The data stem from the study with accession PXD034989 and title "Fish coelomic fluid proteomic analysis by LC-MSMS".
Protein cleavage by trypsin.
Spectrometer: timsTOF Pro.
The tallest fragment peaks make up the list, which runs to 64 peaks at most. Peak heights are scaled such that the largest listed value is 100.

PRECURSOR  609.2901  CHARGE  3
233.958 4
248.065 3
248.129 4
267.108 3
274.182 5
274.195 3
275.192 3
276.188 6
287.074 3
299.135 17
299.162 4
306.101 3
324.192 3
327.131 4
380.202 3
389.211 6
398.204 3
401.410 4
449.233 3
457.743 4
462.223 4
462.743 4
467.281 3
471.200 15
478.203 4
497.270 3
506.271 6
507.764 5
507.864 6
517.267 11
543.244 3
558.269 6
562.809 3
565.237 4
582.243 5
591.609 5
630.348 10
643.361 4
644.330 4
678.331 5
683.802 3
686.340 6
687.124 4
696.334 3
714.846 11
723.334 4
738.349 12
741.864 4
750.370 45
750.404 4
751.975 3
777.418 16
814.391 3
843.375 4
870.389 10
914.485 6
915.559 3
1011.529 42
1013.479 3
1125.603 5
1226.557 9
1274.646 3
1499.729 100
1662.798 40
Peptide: YYAGSC[Carbamidomethyl]LPHFIQDVR, 0.99
Modifications: carbamidomethylation on C6
Theoretical neutral mass: 1824.8617 Da
Error: -7.3 ppm
Backbone bonds with an ion: 12 of 14
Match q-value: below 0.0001
Protein: Complement component C8 beta chain (LOC116045616, A0A8D0AA01)
Measured neutral mass: 1824.848 Da
Annotated peaks: 274.182 y2, 299.135 a2, 327.131 b2, 380.202 y6-H2O++, 389.211 y3, 449.233 y7-NH3++, 457.743 y7++, 497.270 y8-H2O++, 506.271 y8++, 517.267 y4, 562.809 y9++, 630.348 y5, 686.340 y11++, 714.846 y12++, 738.349 internal-PHFIQD, 741.864 y13-NH3++, 750.370 y13++, 777.418 y6, 914.485 y7, 1011.529 y8, 1499.729 y13, 1662.798 y14